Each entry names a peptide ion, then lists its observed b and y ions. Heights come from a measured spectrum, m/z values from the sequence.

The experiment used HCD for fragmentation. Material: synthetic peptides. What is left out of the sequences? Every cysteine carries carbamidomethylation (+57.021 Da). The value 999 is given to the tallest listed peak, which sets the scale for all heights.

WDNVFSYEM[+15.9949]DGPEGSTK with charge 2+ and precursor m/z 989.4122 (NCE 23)
147.113	77	y1
248.160	127	y2
302.114	124	b2
335.193	81	y3
392.214	390	y4
416.156	541	b3
515.225	841	b4
618.309	175	y6
662.293	539	b5
675.331	454	y7
732.303	200	y13²⁺
749.325	131	b6
790.358	198	y8
838.859	356	y15²⁺
896.373	27	y16²⁺
912.389	108	b7
937.393	332	y9
1041.431	92	b8
1066.436	610	y10
1188.467	67	b9
1229.499	485	y11
1303.494	157	b10
1316.531	999	y12
1463.599	856	y13
1562.668	72	y14
1586.610	70	b13

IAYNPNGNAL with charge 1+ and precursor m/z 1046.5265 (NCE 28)
185.128	38	b2
348.192	31	b3
374.203	12	y4
462.235	86	b4
488.246	24	y5
559.287	30	b5
585.299	999	y6
673.330	26	b6
699.342	169	y7
730.352	40	b7
844.395	65	b8
862.405	34	y8
915.432	112	b9

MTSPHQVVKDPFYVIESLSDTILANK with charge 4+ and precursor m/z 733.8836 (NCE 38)
147.113	265	y1
233.095	182	b2
261.156	643	y2
332.193	788	y3
445.277	837	y4
510.919	115	b13³⁺
554.239	76	b5
558.361	233	y5
562.282	132	b10²⁺
610.808	79	b11²⁺
659.409	280	y6
682.298	202	b6
684.342	271	b12²⁺
765.874	682	b13²⁺
774.436	384	y7
781.366	312	b7
815.408	717	b14²⁺
861.468	999	y8
871.950	91	b15²⁺
880.435	411	b8
891.460	87	b24³⁺
936.472	73	b16²⁺
974.552	189	y9
1008.530	93	b9
1061.584	295	y10
1123.556	244	b10
1190.626	145	y11

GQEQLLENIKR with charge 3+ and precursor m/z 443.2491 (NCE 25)
175.119	61	y1
186.087	452	b2
208.653	4	y3²⁺
265.674	48	y4²⁺
303.214	48	y2
315.130	65	b3
330.195	141	y5²⁺
386.737	354	y6²⁺
416.298	31	y3
443.188	14	b4
443.279	437	y7²⁺
507.309	241	y8²⁺
530.341	117	y4
556.273	16	b5
571.830	999	y9²⁺
659.383	202	y5
669.357	5	b6
772.468	164	y6
885.552	112	y7
1013.610	2	y8